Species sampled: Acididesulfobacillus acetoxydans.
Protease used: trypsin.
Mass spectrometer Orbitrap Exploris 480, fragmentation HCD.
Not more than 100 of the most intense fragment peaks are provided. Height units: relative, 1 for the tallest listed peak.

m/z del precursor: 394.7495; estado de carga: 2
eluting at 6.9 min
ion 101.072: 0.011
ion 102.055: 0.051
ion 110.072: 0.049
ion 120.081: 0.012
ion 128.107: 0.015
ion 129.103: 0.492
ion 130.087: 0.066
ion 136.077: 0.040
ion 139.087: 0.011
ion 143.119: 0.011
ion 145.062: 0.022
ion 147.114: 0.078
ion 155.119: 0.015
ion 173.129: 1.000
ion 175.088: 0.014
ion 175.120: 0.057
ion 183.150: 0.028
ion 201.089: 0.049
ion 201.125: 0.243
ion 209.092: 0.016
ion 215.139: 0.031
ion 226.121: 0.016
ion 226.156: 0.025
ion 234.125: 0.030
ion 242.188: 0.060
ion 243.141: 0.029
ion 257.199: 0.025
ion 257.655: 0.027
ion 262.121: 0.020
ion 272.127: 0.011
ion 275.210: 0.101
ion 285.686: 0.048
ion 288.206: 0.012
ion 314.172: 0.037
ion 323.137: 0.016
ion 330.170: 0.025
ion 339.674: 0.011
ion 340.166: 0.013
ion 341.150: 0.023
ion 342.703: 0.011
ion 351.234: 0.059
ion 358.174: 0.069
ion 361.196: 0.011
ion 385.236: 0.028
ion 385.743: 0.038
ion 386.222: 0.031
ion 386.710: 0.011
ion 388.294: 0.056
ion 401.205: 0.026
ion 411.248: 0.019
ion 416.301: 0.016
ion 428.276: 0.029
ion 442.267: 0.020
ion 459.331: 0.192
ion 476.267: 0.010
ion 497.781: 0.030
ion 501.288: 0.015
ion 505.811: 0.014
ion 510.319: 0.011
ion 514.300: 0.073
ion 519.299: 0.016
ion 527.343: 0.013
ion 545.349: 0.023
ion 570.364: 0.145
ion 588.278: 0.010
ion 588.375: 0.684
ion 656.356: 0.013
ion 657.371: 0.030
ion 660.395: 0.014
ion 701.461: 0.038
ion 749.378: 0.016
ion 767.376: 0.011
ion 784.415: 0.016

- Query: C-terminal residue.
  Lysine (K).

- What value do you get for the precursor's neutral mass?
  787.484 Da; that is (m/z − 1.00728) times 2.

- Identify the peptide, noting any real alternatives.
  1) SLEALKK: 99%

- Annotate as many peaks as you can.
  * 102.055 = immonium E
* 129.103 = y1-H2O+
* 130.087 = y1-NH3+
* 147.114 = y1+
* 173.129 = a2+
* 201.089 = internal EA
* 201.125 = b2+
* 242.188 = internal LK
* 257.199 = y2-H2O+
* 275.210 = y2+
* 285.686 = y5-H2O++
* 314.172 = internal LEA
* 330.170 = b3+
* 351.234 = y6++
* 385.743 = prec-H2O++
* 388.294 = y3+
* 401.205 = b4+
* 442.267 = internal EALK
* 459.331 = y4+
* 570.364 = y5-H2O+
* 588.375 = y5+
* 701.461 = y6+

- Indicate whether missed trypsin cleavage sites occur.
  Yes, 1: after K6.

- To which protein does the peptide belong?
  Pyrrolidone-carboxylate peptidase (pcp, A0A8S0WKR0), residues 114 to 120.

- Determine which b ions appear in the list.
  b2, b3 and b4.

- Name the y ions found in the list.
  y1, y2, y3, y4, y5 and y6.